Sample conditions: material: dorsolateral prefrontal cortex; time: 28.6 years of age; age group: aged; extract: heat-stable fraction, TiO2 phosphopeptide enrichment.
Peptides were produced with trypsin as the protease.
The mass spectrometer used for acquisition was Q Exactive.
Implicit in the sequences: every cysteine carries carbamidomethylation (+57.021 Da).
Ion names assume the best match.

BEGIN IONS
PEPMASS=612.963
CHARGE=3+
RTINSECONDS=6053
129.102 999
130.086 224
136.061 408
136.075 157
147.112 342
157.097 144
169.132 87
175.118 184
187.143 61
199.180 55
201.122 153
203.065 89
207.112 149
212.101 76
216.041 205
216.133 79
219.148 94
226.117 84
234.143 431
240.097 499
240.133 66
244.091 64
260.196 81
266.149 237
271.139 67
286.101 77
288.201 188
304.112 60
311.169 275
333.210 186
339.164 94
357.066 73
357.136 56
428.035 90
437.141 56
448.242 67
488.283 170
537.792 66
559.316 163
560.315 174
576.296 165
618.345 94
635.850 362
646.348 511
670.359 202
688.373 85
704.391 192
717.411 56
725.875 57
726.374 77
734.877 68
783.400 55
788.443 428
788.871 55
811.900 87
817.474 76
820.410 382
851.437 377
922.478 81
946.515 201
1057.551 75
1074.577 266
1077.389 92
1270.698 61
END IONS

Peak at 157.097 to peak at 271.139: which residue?
The match is asparagine (N): gap 114.042, residue mass 114.043.

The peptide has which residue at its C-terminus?
Lysine [K].

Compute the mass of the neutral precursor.
1835.867 Da, i.e. (m/z − 1.00728) × 3.

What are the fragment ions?
- y1, 147.112
- y2, 234.143
- y3, 333.210
- y4, 448.242
- y5, 576.296
- y6, 704.391
- y7, 817.474
- y8, 946.515
- y9, 1074.577
- y9(2+), 537.792
- y11, 1270.698
- y11(2+), 635.850
- b2, 157.097
- b3, 271.139
- y1-17, 130.086
- y2-18, 216.133
- y9-17, 1057.551
- y12-98(2+), 670.359
- y13-98(2+), 734.877
- y15-98(2+), 820.410
- a2, 129.102
- NE internal, 244.091

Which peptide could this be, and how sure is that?
VGNES[Phospho]PVQELKQDVSK (prob. 99%)